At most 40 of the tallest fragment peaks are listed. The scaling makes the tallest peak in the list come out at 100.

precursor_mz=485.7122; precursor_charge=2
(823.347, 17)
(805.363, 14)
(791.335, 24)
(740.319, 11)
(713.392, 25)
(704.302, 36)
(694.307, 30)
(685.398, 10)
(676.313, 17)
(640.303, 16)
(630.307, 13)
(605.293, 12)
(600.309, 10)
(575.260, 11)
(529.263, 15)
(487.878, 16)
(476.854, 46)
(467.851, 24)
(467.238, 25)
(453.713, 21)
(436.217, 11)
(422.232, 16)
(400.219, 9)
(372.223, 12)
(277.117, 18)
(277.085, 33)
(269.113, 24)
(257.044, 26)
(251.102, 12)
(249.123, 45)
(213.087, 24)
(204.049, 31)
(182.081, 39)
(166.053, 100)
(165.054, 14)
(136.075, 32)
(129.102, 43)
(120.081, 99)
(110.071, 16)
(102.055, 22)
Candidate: FEKEAAEM[+15.9949]
Chance of being right: 98%
Formula: C41H63N9O16S | Intensity explained: 42% | Bonds covered: 4 of 7 | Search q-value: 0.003 | Neutral mass: 969.410 Da
Explained peaks:
102.055,immonium E
120.081,immonium F
166.053,y1+
249.123,a2+
277.085,y2-H2O+
277.117,b2+
400.219,internal KEAA
453.713,precursor-CH4SO++
605.293,b5+
630.307,y6-CH4SO+
694.307,y6+
805.363,b7+
823.347,y7+

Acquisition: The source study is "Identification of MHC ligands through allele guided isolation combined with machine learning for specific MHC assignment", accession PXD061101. organism=Homo sapiens. Experimental condition: strain: LP-1; material: cell line MHC class I immunopeptides; extract: 50% acetonitrile C18 elution. Peptides analyzed as is, no protease digest. The mass spectrometer used was Q Exactive, with HCD as the fragmentation method.